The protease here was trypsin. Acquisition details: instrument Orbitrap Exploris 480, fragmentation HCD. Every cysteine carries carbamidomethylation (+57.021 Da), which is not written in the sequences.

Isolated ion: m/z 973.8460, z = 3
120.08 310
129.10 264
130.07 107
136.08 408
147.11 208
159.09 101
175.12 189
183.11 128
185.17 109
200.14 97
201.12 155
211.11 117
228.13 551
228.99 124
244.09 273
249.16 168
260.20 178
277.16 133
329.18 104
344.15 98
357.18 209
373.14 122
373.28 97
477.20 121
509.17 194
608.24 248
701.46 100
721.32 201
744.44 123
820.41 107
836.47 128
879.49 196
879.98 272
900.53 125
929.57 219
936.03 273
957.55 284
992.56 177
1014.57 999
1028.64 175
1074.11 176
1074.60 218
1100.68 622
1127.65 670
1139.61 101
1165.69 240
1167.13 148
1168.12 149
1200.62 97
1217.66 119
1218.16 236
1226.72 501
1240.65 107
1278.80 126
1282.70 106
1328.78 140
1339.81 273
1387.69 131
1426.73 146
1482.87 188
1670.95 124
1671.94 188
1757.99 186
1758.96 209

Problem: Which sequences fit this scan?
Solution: INEETGEYLLSGMGFLHVEVSLQLLK
Confidence: confident

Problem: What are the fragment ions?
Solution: 228.13 [b2], 136.08 [imm(Y)], 120.08 [imm(F)], 936.03 [y17++], 129.10 [y1-H2O], 1165.69 [y10], 1218.16 [y22++ iso1], 929.57 [y8], 357.18 [b3], 147.11 [y1], 879.49 [y16++], 1671.94 [y15 iso1], 1482.87 [y13], 1757.99 [y16], 260.20 [y2], 992.56 [y18++], 1074.11 [y19++], 1028.64 [y9], 1167.13 [y21++], 1278.80 [y11], 1670.95 [y15], 373.14 [int. NEE], 1217.66 [y22++], 211.11 [b2-NH3], 329.18 [a3], 701.46 [y6], 200.14 [a2], 373.28 [y3]